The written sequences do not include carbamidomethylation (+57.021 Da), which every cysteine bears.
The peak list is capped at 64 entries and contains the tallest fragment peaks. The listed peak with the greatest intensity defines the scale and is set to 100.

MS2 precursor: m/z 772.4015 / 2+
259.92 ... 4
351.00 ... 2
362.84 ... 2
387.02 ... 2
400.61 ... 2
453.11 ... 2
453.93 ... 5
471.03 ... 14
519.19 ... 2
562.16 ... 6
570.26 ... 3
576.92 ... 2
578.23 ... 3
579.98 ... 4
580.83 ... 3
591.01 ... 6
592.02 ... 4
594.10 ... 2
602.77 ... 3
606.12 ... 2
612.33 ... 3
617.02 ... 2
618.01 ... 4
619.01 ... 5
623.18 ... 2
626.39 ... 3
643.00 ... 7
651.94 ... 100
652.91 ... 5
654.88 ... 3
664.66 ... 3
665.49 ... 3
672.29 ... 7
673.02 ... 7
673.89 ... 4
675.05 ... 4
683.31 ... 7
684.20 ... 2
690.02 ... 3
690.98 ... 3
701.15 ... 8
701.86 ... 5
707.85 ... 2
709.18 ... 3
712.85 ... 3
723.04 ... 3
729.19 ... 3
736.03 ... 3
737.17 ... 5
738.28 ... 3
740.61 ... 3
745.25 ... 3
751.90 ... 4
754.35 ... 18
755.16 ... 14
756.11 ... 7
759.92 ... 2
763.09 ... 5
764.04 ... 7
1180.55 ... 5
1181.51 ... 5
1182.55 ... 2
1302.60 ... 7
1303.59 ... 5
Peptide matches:
* AAVPNGSDITVSAVDK [0.90]
Modified residues: none; Elemental formula: C65H110N18O25; Error: -0.3 ppm; Intensity explained: 31%; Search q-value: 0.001; Neutral mass: 1542.788 Da
Peak identities:
y5: 519.19
y13: 1302.60
y13^2+: 651.94
y13 isotope: 1303.59

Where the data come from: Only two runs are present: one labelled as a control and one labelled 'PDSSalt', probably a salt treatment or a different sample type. Protease: trypsin. Fragmentation = CID. Fragments were measured at unit resolution, so match them within 0.5 m/z.